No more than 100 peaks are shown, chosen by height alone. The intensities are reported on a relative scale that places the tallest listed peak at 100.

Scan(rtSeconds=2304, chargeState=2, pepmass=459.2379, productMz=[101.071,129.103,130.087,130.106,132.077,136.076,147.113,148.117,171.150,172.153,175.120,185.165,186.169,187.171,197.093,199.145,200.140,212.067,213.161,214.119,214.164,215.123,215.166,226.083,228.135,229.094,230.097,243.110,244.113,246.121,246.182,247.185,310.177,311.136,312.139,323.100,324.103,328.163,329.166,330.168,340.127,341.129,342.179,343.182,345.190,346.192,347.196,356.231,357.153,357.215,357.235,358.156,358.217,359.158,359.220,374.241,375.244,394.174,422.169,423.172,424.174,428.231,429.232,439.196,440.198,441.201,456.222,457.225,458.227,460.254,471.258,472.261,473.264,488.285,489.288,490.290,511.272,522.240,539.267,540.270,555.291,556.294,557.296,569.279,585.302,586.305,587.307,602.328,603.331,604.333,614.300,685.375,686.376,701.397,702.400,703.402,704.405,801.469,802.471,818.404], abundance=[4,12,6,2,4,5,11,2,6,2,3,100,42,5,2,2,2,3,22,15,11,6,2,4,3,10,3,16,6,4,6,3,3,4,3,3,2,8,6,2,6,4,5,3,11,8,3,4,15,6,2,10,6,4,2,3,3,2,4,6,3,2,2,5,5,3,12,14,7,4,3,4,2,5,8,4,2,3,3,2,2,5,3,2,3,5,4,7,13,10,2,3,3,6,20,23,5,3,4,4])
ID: VGGEDITAR
Est. probability: 90%
Mods: none; Elemental formula: C37H64N12O15; Theoretical neutral mass: 916.4614 Da; Cleavages seen: 3 of 8; Source protein: Outer membrane protein (HMPREF0397_1767, D5REY2); Protein's organism: Fusobacterium nucleatum; Measured neutral mass: 916.461 Da; Order not fixed by the main ion series: E4-A8
Identified fragments:
ion	m/z
a2	129.10
a2 isotope	130.11
y1	175.12
b3	214.12
b3 isotope	215.12
y8	818.40

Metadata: The sample analysed here came from Fusobacterium nucleatum subsp. nucleatum ATCC 23726. Cleavage enzyme: trypsin. How were the spectra acquired? On Orbitrap Fusion, using HCD.